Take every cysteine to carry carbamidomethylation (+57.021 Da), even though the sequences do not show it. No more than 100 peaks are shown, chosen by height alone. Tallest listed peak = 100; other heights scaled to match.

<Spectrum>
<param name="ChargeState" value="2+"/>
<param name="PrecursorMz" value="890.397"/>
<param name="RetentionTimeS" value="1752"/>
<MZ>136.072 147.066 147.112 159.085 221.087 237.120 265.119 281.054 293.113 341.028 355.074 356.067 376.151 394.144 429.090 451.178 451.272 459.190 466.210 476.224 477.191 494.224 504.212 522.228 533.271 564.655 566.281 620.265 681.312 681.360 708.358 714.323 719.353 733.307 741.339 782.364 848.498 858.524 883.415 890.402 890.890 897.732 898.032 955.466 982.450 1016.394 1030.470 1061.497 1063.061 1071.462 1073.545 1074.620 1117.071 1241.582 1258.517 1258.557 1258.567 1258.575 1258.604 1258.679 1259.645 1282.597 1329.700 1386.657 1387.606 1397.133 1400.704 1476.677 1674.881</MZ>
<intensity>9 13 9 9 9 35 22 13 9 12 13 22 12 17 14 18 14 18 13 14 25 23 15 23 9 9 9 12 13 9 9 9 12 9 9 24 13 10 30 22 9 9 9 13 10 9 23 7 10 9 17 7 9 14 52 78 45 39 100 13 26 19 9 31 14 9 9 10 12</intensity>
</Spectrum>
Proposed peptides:
  TYEGAPMFTTDDYLR: 99%
Modified residues: none; Bond coverage: 10 of 14; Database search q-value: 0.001; Protein's organism: Opisthorchis viverrini; Measured neutral mass: 1778.779 Da
Annotation:
y10	1258.575
a2	237.120
y12	1386.657
y7	883.415
y6	782.364
a5	494.224
b5	522.228
y8	1030.470
b2	265.119
parent++	890.402
b4	451.178
b5-H2O	504.212
y3	451.272
y5	681.312
b3-H2O	376.151
y4	566.281

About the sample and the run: This one is from Opisthorchis viverrini. The study characterises the proteome of the larger extracellular vesicles (microvesicles pelleting at 15,000 g) released by the liver fluke Opisthorchis viverrini. Vesicles were split into surface-exposed peptides, luminal cargo and membrane-associated proteins, and each fraction was analysed by LC-MS/MS. Experimental condition: material: extracellular vesicles pelleting at 15,000 g (microvesicles); extract: EV cargo (luminal) proteins. enzyme=trypsin. Acquisition instrument: TripleTOF 6600.